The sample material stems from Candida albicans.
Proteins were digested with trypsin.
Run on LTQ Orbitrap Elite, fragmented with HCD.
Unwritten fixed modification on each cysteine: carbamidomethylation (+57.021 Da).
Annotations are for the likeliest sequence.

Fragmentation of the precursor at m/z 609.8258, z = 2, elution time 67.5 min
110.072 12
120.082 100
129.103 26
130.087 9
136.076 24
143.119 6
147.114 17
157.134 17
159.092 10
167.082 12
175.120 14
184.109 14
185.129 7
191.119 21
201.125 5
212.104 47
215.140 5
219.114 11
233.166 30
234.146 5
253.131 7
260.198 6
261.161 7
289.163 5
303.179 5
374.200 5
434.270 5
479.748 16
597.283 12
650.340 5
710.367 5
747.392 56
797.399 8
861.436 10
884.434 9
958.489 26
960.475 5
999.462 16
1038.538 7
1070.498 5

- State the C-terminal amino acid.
  Lysine (K)

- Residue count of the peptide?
  Residue count: 11.

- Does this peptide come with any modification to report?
  None to report.

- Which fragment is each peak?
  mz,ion
147.114,y1
260.198,y2
650.340,y6
747.392,y7
374.200,y7++
861.436,y8
958.489,y9
479.748,y9++
261.161,b2
129.103,y1-H2O
130.087,y1-NH3
233.166,a2
184.109,int. PN-CO
201.125,int. SL
212.104,int. PN
120.082,F immonium

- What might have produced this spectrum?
  LFPNPSESSLK (prob. 99%)